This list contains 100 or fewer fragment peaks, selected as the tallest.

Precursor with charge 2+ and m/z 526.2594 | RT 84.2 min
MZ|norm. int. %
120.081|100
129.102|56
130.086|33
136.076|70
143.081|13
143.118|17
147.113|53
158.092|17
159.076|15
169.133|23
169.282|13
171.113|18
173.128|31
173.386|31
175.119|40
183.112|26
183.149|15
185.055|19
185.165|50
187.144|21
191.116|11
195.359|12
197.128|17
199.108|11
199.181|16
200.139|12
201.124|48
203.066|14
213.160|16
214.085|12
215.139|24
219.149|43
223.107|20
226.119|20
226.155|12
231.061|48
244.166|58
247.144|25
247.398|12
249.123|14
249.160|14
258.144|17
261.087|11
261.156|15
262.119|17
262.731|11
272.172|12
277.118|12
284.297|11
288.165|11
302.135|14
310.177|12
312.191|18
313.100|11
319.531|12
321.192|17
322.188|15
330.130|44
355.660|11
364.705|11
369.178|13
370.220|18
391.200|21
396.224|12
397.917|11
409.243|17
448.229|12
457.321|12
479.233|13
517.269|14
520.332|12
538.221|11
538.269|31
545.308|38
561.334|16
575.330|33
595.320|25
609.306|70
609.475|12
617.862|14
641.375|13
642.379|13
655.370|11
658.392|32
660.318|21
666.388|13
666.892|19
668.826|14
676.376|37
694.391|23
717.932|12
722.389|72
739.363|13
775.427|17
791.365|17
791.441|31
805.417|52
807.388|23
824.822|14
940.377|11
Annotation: y1 +K 147.113, y2 +P 244.166, y3 +M(ox) 391.200, y4 +F 538.269, y5 +A 609.306, y6 +L 722.389, b2 +DD 231.061, b3 +V 330.130, y1-H2O 129.102, y1-NH3 130.086, y2-H2O 226.155, y5-CH4SO 545.308, y6-CH4SO 658.392, a2 203.066, a3 302.135, internal LAFM(ox) 479.233, imm F 120.081
Proposed peptides: {"DDVLAFM(ox)PK": "99%"}
Mods: oxidation on M7
Elemental formula: C47H74N10O15S
Share of listed intensity explained: 31%
Bonds covered: 7 of 8
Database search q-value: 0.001
Order taken from the database: none

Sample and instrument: Sample conditions: organism: human gut microbiota; material: fecal microbes (stool). The proteins underwent trypsin digestion. Note that the data were acquired on Orbitrap Fusion with HCD fragmentation.